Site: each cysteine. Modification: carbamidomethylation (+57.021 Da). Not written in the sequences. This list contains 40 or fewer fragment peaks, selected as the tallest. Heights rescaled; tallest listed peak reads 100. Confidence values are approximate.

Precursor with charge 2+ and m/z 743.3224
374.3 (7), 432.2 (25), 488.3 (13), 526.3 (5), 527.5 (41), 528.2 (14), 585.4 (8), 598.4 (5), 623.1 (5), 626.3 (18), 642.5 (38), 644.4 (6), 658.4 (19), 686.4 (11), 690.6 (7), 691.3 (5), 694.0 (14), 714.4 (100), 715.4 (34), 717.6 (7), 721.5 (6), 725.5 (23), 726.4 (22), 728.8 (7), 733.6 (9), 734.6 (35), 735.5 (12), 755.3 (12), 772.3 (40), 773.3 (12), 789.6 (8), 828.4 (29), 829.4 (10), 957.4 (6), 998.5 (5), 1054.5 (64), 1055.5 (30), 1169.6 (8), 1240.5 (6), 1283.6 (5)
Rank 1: AMNDPENPENQAR
How sure: confident
Modified residues: none
Backbone bonds with an ion: 9 of 12
Observed mass: 1484.630 Da
Fragment matches: y6 = 714.4, y9 = 1054.5, b7 = 772.3, y11²⁺ = 642.5, parent-H2O²⁺ = 734.6, y6 M+1 = 715.4, y9 M+1 = 1055.5, y7 = 828.4, b4 = 432.2, b6 = 658.4, y9²⁺ = 528.2, y4 = 488.3, b7 M+1 = 773.3, b7-NH3 = 755.3, y7 M+1 = 829.4, y10 = 1169.6, y10²⁺ = 585.4, y3 = 374.3, b11 = 1240.5, y8 = 957.4, b9 = 998.5

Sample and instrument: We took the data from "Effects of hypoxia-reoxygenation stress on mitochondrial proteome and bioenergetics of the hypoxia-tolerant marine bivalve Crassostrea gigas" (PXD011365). organism=Magallana gigas. Experimental condition: material: gill mitochondria; extract: phosphoprotein-enriched mitochondrial proteins. For digestion, trypsin was used. Fragment tolerance: 0.5 m/z.